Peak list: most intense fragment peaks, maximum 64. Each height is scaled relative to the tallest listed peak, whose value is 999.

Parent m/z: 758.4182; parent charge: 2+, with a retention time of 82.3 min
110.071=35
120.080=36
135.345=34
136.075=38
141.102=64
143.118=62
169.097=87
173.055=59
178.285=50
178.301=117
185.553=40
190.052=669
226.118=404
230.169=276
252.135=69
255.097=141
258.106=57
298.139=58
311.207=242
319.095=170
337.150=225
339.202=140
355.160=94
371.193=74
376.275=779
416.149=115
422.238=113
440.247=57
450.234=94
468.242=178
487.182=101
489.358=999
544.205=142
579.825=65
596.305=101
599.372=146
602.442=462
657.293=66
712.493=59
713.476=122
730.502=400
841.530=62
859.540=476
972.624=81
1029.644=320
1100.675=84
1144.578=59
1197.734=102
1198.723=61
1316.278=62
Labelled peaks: [(376.275, "y1 +K[+229.1629]"), (489.358, "y2 +L"), (602.442, "y3 +I"), (730.502, "y4 +Q"), (859.540, "y5 +E"), (972.624, "y6 +L"), (1029.644, "y7 +G"), (1100.675, "y8 +A"), (1197.734, "y9 +P"), (599.372, "y9++"), (190.052, "b1 +[+42.0106]-M[+15.9949]"), (319.095, "b2 +E"), (416.149, "b3 +P"), (487.182, "b4 +A"), (544.205, "b5 +G"), (657.293, "b6 +L"), (712.493, "y4-H2O"), (713.476, "y4-NH3"), (841.530, "y5-H2O"), (255.097, "b2-CH4SO"), (141.102, "int PA-CO"), (169.097, "int PA"), (226.118, "int PAG"), (258.106, "int EQ"), (298.139, "int EPA"), (339.202, "int PAGL"), (355.160, "int EPAG"), (371.193, "int LEQ"), (468.242, "int PAGLE"), (596.305, "int PAGLEQ"), (230.169, "intact tag")]
Call: [+42.0106]-M[+15.9949]EPAGLEQILK[+229.1629]
Conf.: high, 99%
Lower-ranked matches: none in contention
Modifications: acetylation on the N-terminus, oxidation on M1 and a TMT 6/10/11-plex tag on K11 | Mass error: +0.1 ppm | Explained intensity: 82% | Protein's organism: Mus musculus | Precursor neutral mass: 1514.822 Da | Order taken from the database: none

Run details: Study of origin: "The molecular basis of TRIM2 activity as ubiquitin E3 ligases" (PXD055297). The study covers Homo sapiens and Mus musculus. Sample conditions: method: TMT isobaric labelling, high pH reversed-phase fractionation, nanoLC-MS/MS DDA; fraction: fraction 10. Protease used: trypsin. Fragmentation technique: HCD.